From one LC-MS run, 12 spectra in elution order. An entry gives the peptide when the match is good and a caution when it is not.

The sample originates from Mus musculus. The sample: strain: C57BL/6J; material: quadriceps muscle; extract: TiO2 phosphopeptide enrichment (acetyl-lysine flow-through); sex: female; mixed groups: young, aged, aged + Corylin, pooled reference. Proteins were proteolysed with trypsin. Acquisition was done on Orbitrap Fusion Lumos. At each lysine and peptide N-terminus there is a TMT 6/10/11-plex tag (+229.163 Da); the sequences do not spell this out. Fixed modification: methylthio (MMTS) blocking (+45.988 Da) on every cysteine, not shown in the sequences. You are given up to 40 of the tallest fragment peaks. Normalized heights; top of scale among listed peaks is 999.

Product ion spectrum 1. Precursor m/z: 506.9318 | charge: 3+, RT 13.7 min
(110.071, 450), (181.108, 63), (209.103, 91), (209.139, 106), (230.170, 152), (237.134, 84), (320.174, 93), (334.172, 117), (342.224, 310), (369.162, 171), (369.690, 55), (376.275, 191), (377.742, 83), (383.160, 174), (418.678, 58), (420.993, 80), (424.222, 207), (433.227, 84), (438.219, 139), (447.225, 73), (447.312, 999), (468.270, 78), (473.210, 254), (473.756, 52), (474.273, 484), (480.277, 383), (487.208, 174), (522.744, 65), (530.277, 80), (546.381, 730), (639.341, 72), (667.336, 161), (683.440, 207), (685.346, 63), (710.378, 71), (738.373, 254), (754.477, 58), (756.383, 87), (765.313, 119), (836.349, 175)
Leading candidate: S(+79.97)SSGHAHVAK (confidence 35%) or SSS(+79.97)GHAHVAK (confidence 30%) or SS(+79.97)SGHAHVAK (confidence 30%)
Same sequence; the site is what is uncertain.
From protein: Aspartate-beta-hydroxylase (Asph, A2AL78) | Neutral mass: 1517.774 Da
Peak identities, assuming the first: {"447.312": "y2", "546.381": "y3", "474.273": "precursor-H3PO4³⁺", "110.071": "H immonium", "342.224": "y4²⁺", "738.373": "b6-H3PO4", "683.440": "y4", "376.275": "y1", "836.349": "b6", "487.208": "b7²⁺", "383.160": "b5²⁺", "667.336": "b5-H3PO4", "230.170": "whole tag", "438.219": "b7-H3PO4²⁺", "765.313": "b5", "334.172": "b5-H3PO4²⁺", "209.139": "internal-HV-CO", "209.103": "internal-HA", "237.134": "internal-HV", "377.742": "y5²⁺", "530.277": "b4-H3PO4", "181.108": "internal-HA-CO", "754.477": "y5", "418.678": "b6²⁺", "369.690": "b6-H3PO4²⁺"}

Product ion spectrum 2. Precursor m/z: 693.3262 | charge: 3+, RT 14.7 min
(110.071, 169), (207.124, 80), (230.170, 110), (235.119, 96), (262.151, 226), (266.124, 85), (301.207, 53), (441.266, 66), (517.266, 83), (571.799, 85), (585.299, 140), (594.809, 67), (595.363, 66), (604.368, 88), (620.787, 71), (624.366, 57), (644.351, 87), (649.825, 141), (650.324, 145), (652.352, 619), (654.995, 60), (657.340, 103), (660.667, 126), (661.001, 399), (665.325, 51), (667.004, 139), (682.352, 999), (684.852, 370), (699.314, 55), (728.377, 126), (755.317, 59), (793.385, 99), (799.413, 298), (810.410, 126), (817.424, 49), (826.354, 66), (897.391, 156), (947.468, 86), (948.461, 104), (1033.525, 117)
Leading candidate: AAS(+79.97)SEAAPHHQPPPESR (confidence 85%) or AASS(+79.97)EAAPHHQPPPESR (confidence 15%)
Same sequence; the site is what is uncertain.
From protein: Striated muscle-specific serine/threonine-protein kinase (Speg, Q62407) | Neutral mass: 2076.957 Da
Peak identities, assuming the first: {"682.352": "y6", "799.413": "b7-H3PO4", "262.151": "y2", "110.071": "H immonium", "897.391": "b7", "650.324": "b11-H3PO4²⁺ isotope", "649.825": "b11-H3PO4²⁺", "585.299": "y5", "660.667": "precursor-H3PO4³⁺", "728.377": "b6-H3PO4", "810.410": "y7", "1033.525": "b9-H3PO4", "230.170": "whole tag", "657.340": "b5-H3PO4", "793.385": "y7-NH3", "235.119": "internal-PH", "947.468": "y8", "266.124": "internal-HQ", "517.266": "b9-H3PO4²⁺", "207.124": "internal-PH-CO", "441.266": "b3-H3PO4", "826.354": "b6", "755.317": "b5", "301.207": "b1", "665.325": "y6-NH3"}

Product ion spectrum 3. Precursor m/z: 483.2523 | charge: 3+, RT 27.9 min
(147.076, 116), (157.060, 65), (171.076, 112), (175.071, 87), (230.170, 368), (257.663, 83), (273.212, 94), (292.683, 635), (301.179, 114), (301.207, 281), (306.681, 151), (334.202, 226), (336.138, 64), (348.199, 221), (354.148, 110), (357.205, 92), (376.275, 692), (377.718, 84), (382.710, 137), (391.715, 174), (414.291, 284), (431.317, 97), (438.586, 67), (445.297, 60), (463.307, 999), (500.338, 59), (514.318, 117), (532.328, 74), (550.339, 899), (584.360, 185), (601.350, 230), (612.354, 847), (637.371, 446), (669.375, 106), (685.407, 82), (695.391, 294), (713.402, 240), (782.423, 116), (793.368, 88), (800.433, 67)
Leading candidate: ALS(+79.97)ETSSSK (confidence 99%)
From protein: Potassium voltage-gated channel subfamily B member 1 (Kcnb1, Q03717) | Neutral mass: 1446.735 Da
Peak identities: {"463.307": "y2", "550.339": "y3", "612.354": "b4-H3PO4", "376.275": "y1", "637.371": "y4", "230.170": "whole tag", "414.291": "b2", "301.207": "b1", "713.402": "b5-H3PO4", "147.076": "internal-SS-CO", "273.212": "a1", "793.368": "b5-H2O", "175.071": "internal-SS", "532.328": "y3-H2O", "800.433": "b6-H3PO4", "157.060": "internal-SS-H2O", "445.297": "y2-H2O"}

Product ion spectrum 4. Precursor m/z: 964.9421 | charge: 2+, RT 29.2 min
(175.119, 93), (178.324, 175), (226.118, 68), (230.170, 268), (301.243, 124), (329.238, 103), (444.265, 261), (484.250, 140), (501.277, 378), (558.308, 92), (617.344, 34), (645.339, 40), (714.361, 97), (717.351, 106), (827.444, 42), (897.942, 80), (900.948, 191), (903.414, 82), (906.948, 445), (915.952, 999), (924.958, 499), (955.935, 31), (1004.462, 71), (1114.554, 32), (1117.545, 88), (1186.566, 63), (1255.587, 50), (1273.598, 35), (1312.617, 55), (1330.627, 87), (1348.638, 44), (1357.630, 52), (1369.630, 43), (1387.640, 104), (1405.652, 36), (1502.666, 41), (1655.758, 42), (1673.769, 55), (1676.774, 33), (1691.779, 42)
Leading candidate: VDNSS(+79.97)LTGESEPQTR (confidence 98%)
Neutral mass: 1927.870 Da
Peak identities: {"915.952": "precursor-H3PO4²⁺", "501.277": "y4", "230.170": "whole tag", "444.265": "b2", "484.250": "y4-NH3", "301.243": "a1", "717.351": "y6", "1387.640": "y13-H3PO4", "329.238": "b1", "714.361": "b5-H3PO4", "175.119": "y1", "558.308": "b3", "1117.545": "y10", "1330.627": "b11-H3PO4", "903.414": "y8", "1004.462": "y9", "226.118": "internal-PQ", "1186.566": "y11-H3PO4", "827.444": "b6-H3PO4", "1502.666": "y14-H3PO4", "645.339": "b4", "1273.598": "y12-H3PO4", "617.344": "a4", "1114.554": "b9-H3PO4", "955.935": "precursor-H2O²⁺"}

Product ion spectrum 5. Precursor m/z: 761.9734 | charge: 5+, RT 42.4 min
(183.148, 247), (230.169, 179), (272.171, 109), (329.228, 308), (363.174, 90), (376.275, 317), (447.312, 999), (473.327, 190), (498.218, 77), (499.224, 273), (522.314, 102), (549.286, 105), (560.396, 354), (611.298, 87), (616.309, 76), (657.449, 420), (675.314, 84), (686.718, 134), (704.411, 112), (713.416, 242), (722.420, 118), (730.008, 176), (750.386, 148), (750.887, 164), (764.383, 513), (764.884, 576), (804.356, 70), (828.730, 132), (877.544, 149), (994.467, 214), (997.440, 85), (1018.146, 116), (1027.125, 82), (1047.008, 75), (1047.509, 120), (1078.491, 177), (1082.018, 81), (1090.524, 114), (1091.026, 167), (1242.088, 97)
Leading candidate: SDNEETLGRPAQPPNAGESPHS(+79.97)PGVEDAPIAK (confidence 80%) or SDNEETLGRPAQPPNAGES(+79.97)PHSPGVEDAPIAK (confidence 10%)
Same sequence; the site is what is uncertain.
From protein: LIM domain and actin-binding protein 1 (Lima1, Q9ERG0) | Neutral mass: 3804.831 Da
Peak identities, assuming the first: {"447.312": "y2", "764.884": "b12²⁺ isotope", "764.383": "b12²⁺", "657.449": "y4", "560.396": "y3", "376.275": "y1", "329.228": "y4²⁺", "230.169": "whole tag", "1091.026": "b19²⁺ isotope", "1047.509": "b18²⁺ isotope", "1090.524": "b19²⁺", "1242.088": "b22-H3PO4²⁺", "675.314": "b4", "1082.018": "b19-NH3²⁺", "498.218": "internal-PGVED", "616.309": "b9²⁺", "1047.008": "b18²⁺", "804.356": "b5"}

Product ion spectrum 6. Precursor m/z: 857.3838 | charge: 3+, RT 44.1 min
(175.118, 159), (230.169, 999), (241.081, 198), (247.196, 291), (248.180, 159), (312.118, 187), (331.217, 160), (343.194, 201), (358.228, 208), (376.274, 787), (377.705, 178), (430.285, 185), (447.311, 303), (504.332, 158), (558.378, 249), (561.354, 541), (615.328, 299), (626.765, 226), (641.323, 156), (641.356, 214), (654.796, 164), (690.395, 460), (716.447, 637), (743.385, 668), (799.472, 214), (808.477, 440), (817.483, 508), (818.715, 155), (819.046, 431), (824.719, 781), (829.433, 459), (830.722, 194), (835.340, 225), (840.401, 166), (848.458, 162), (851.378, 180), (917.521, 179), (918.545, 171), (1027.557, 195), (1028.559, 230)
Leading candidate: SPRDS(+79.97)GCYESSENLENAK (confidence 65%) or S(+79.97)PRDSGCYESSENLENAK (confidence 10%) or SPRDSGCYES(+79.97)SENLENAK (confidence 5%) or SPRDSGCYESS(+79.97)ENLENAK (confidence 5%)
Same sequence; the site is what is uncertain.
From protein: SAM and SH3 domain-containing protein 1 (Sash1, P59808) | Neutral mass: 2569.130 Da
Peak identities, assuming the first: {"230.169": "whole tag", "376.274": "y1", "824.719": "precursor-H3PO4³⁺", "561.354": "y3", "690.395": "y4", "447.311": "y2", "1028.559": "y7-H2O", "626.765": "b9-H3PO4²⁺", "343.194": "b4²⁺", "430.285": "y2-NH3", "851.378": "precursor-H2O³⁺", "917.521": "y6", "377.705": "b5-H3PO4²⁺"}

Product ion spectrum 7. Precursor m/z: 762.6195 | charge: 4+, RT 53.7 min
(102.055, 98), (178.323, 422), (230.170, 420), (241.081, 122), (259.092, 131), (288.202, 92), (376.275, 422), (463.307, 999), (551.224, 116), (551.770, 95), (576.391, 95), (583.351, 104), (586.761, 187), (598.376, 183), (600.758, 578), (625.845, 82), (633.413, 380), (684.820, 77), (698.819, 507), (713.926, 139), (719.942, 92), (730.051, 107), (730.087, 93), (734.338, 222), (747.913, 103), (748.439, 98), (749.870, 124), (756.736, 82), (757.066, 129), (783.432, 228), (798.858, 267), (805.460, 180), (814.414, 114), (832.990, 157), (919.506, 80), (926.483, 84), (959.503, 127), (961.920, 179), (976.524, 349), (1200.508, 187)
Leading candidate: RQSS(+79.97)PSCVPVAETSSSIGNGDGISK (confidence 70%) or RQS(+79.97)SPSCVPVAETSSSIGNGDGISK (confidence 15%) or RQSSPS(+79.97)CVPVAETSSSIGNGDGISK (confidence 15%)
Same sequence; the site is what is uncertain.
From protein: Mitogen-activated protein kinase kinase kinase kinase 5 (Map4k5, Q8BPM2) | Neutral mass: 3046.449 Da
Peak identities, assuming the first: {"463.307": "y2", "600.758": "b8²⁺", "698.819": "b10²⁺", "376.275": "y1", "230.170": "whole tag", "633.413": "y4", "976.524": "y8", "798.858": "b12²⁺", "734.338": "b11²⁺", "1200.508": "b8", "805.460": "y6", "959.503": "y8-NH3", "749.870": "b12-H3PO4²⁺", "551.224": "b7²⁺", "583.351": "b3-H2O", "102.055": "E immonium", "748.439": "y5", "551.770": "b8-H3PO4²⁺", "576.391": "y3", "919.506": "y7"}

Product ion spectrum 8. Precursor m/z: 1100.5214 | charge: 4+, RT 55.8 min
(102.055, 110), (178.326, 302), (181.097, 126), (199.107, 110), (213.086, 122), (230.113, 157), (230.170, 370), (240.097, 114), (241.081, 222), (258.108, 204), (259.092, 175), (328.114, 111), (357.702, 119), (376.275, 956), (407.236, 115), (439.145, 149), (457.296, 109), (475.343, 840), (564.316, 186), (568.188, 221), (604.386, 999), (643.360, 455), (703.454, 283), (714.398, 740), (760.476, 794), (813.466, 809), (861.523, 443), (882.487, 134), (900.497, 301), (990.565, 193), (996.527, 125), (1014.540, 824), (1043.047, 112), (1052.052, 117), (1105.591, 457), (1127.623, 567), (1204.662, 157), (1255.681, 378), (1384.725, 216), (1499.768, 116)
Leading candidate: VQGEAVSNIQENTQT(+79.97)PTVQEESEEEEVDETGVEVK (confidence 50%) or VQGEAVSNIQENTQTPTVQEES(+79.97)EEEEVDETGVEVK (confidence 20%) or VQGEAVSNIQENT(+79.97)QTPTVQEESEEEEVDETGVEVK (confidence 15%) or VQGEAVSNIQENTQTPT(+79.97)VQEESEEEEVDETGVEVK (confidence 10%)
Same sequence; the site is what is uncertain.
From protein: Nascent polypeptide-associated complex subunit alpha (Naca, Q60817) | Neutral mass: 4398.056 Da
Peak identities, assuming the first: {"604.386": "y3", "376.275": "y1", "475.343": "y2", "1014.540": "b8", "813.466": "b6", "760.476": "y5", "714.398": "b5", "1127.623": "b9", "1105.591": "y8", "643.360": "b4", "861.523": "y6", "1255.681": "b10", "230.170": "whole tag", "900.497": "b7", "703.454": "y4", "241.081": "internal-EE-H2O", "1384.725": "b11", "258.108": "internal-QE", "990.565": "y7", "259.092": "internal-EE", "1204.662": "y9", "230.113": "internal-TQ", "882.487": "b7-H2O", "181.097": "internal-PT-H2O", "996.527": "b8-H2O", "240.097": "internal-QE-H2O", "102.055": "E immonium", "199.107": "internal-PT", "457.296": "b2"}

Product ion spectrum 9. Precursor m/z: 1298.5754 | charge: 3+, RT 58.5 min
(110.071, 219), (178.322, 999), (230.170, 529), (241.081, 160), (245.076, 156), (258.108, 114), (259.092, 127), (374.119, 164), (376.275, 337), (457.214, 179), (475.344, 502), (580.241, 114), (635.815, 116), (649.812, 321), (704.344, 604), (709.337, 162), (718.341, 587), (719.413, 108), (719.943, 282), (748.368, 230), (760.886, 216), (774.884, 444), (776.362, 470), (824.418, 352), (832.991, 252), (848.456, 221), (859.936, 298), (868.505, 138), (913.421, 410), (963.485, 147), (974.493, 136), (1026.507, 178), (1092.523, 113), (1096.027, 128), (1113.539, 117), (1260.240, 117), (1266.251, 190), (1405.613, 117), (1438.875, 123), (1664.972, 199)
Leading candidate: CGSGPVHISGQHLVAVEEDAES(+79.97)EDEDEEDVK (confidence 99%)
From protein: Nucleophosmin (Npm1, Q61937) | Neutral mass: 3892.704 Da
Peak identities: {"718.341": "b12²⁺", "230.170": "whole tag", "475.344": "y2", "776.362": "b6", "774.884": "b13²⁺", "913.421": "b7", "824.418": "b14²⁺", "376.275": "y1", "649.812": "b11²⁺", "859.936": "b15²⁺", "748.368": "a6", "848.456": "y5", "110.071": "H immonium", "457.214": "b7²⁺", "1026.507": "b8", "374.119": "internal-EED", "709.337": "b12-H2O²⁺", "241.081": "internal-EE-H2O", "245.076": "internal-ED", "963.485": "y6", "1096.027": "b19²⁺", "259.092": "internal-EE", "1405.613": "y10-H3PO4", "1113.539": "b9", "580.241": "b4", "1092.523": "y7", "719.413": "y4"}

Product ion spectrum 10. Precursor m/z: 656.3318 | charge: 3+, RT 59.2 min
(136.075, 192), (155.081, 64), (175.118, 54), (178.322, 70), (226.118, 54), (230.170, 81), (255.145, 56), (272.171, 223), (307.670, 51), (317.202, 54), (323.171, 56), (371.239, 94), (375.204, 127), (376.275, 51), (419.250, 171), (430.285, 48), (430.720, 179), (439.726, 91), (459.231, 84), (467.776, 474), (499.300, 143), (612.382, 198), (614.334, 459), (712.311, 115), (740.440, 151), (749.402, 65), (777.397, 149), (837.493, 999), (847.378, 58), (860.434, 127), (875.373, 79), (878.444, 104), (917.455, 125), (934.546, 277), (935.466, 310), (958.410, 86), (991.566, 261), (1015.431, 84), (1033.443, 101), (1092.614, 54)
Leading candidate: SLS(+79.97)DYTGPPQLQVPR (confidence 99%)
From protein: Supervillin (Svil, Q8K4L3) | Neutral mass: 1965.974 Da
Peak identities: {"837.493": "y7", "467.776": "y8²⁺", "614.334": "b4-H3PO4", "935.466": "b7-H3PO4", "934.546": "y8", "991.566": "y9", "272.171": "y2", "612.382": "y5", "136.075": "Y immonium", "419.250": "y7²⁺", "740.440": "y6", "777.397": "b5-H3PO4", "499.300": "y4", "712.311": "b4", "878.444": "b6-H3PO4", "1033.443": "b7", "371.239": "y3", "958.410": "b6-H2O", "1015.431": "b7-H2O", "230.170": "whole tag", "875.373": "b5", "155.081": "internal-GP", "847.378": "a5", "255.145": "y2-NH3", "323.171": "internal-PPQ", "175.118": "y1", "317.202": "b1", "1092.614": "y10", "226.118": "internal-PQ", "430.285": "b2"}

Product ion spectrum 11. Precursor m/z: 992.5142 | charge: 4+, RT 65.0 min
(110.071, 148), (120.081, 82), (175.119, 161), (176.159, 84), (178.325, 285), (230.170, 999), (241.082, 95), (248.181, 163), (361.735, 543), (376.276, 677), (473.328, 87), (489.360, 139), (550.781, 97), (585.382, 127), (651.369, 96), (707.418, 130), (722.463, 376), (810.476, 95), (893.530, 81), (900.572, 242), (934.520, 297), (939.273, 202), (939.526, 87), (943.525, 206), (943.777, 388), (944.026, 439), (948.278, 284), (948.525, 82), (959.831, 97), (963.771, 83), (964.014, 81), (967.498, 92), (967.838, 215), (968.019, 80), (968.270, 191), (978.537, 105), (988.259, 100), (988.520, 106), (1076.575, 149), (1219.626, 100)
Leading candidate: RRPT(+79.97)PATLVLTSDQSS(+79.97)PEIDEDRIPNSLLK (confidence 80%) or RRPT(+79.97)PATLVLTSDQS(+79.97)SPEIDEDRIPNSLLK (confidence 10%)
Same sequence; the site is what is uncertain.
From protein: Protein phosphatase 1 regulatory subunit 1A (Ppp1r1a, Q9ERT9) | Neutral mass: 3966.028 Da
Peak identities, assuming the first: {"230.170": "whole tag", "376.276": "y1", "361.735": "b4-H3PO4²⁺", "722.463": "b4-H3PO4", "934.520": "y14²⁺", "900.572": "y6", "968.270": "precursor-H3PO4⁴⁺ isotope", "1076.575": "y17-H3PO4²⁺", "489.360": "y2", "707.418": "y10²⁺", "585.382": "y8²⁺", "988.259": "precursor-NH3⁴⁺", "651.369": "b9²⁺", "810.476": "b13-H3PO4²⁺", "968.019": "precursor-H3PO4⁴⁺"}

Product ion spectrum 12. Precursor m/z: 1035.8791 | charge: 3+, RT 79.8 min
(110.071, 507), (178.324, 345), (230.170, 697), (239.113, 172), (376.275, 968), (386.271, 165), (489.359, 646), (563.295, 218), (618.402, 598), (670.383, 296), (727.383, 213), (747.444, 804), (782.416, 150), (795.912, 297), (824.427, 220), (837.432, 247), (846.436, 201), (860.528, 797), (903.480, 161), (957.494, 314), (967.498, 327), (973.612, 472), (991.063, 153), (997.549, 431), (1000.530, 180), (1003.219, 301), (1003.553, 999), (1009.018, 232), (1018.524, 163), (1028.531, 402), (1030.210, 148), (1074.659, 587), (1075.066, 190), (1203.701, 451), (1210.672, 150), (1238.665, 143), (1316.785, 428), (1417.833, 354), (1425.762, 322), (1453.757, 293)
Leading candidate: RS(+79.97)QSASEAPLSQHTLETLLEEIK (confidence 40%) or RSQS(+79.97)ASEAPLSQHTLETLLEEIK (confidence 30%) or RSQSAS(+79.97)EAPLSQHTLETLLEEIK (confidence 30%)
Same sequence; the site is what is uncertain.
From protein: Coronin-6 (Coro6, Q920M5) | Neutral mass: 3104.615 Da
Peak identities, assuming the first: {"1003.553": "precursor-H3PO4³⁺ isotope", "376.275": "y1", "747.444": "y4", "860.528": "y5", "230.170": "whole tag", "489.359": "y2", "618.402": "y3", "1074.659": "y7", "110.071": "H immonium", "973.612": "y6", "1203.701": "y8", "1316.785": "y9", "1028.531": "b8-H3PO4", "1417.833": "y10", "967.498": "b16-H3PO4²⁺", "957.494": "b7-H3PO4", "1003.219": "precursor-H3PO4³⁺", "795.912": "b13-H3PO4²⁺", "670.383": "b4-H3PO4", "1453.757": "b12-H3PO4", "563.295": "b9-H3PO4²⁺", "727.383": "b12-H3PO4²⁺", "846.436": "b14-H3PO4²⁺", "239.113": "internal-HT", "386.271": "b1", "1030.210": "precursor-NH3³⁺", "1238.665": "b10-H3PO4"}